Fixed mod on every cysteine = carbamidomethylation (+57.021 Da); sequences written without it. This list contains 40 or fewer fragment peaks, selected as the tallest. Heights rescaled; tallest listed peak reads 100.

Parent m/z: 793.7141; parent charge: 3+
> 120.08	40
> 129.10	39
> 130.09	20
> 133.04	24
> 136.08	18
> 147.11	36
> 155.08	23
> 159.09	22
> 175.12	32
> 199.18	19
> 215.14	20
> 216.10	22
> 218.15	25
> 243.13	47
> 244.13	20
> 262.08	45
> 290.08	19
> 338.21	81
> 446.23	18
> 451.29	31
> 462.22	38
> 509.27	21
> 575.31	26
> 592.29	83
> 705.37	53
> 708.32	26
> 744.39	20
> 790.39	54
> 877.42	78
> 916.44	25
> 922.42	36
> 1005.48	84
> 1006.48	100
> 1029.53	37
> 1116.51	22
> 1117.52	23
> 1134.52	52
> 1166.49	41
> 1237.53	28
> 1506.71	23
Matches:
#1 EGVLKEEMLLACEGDIGTCVR, probability 90%
Elemental formula: C98H167N27O35S3
Monoisotopic mass: 2378.1280 Da
Mass error: -3.2 ppm
Matched intensity: 27%
Backbone bonds with an ion: 8 of 20
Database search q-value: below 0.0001
Organism: Mus musculus
Observed mass: 2378.120 Da
Order taken from the database: E1-M8, C12-E13, G14-D15, G17-V20
Peak identities: y1+ = 175.12, y5+ = 592.29, y6+ = 705.37, y8+ = 877.42, y10+ = 1166.49, y11+ = 1237.53, b8+ = 916.44, b9+ = 1029.53, Imm-C(cam) = 133.04

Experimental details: The specimen is from Mus musculus. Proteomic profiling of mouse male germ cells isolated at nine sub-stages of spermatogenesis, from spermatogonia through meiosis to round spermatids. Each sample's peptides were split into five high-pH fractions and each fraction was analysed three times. Sample details: material: male germ cells; time: round spermatids; fraction: fraction 1. The protein sample was treated with trypsin for digestion. Instrument: Q Exactive HF; fragmentation: HCD.